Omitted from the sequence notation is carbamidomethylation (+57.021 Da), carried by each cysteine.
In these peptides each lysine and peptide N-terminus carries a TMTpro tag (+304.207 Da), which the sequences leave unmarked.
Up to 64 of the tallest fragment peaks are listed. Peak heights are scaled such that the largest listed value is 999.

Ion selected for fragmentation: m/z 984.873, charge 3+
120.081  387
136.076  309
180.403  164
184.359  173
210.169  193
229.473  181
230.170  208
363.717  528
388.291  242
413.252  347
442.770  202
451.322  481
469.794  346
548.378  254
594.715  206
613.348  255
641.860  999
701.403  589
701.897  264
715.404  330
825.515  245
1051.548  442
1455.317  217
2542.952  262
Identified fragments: 451.322 (y1), 1051.548 (y7), 363.717 (b4^2), 413.252 (b5^2), 469.794 (b6^2), 613.348 (b9^2), 641.860 (b10^2), 715.404 (b11^2), 120.081 (imm. F)
Shortlist:
1. INHGVLSAEGFLFVLGGQDENK 90%
Matched intensity: 53%
Source protein: Gigaxonin (Gan, Q8CA72)
Position in protein: 317-338
Protein's organism: Mus musculus
Observed mass: 2951.597 Da

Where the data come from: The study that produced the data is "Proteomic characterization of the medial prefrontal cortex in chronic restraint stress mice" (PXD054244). The sample comes from Mus musculus. Experimental condition: material: medial prefrontal cortex. The protein sample was treated with trypsin for digestion. Acquisition instrument: Orbitrap Fusion Lumos.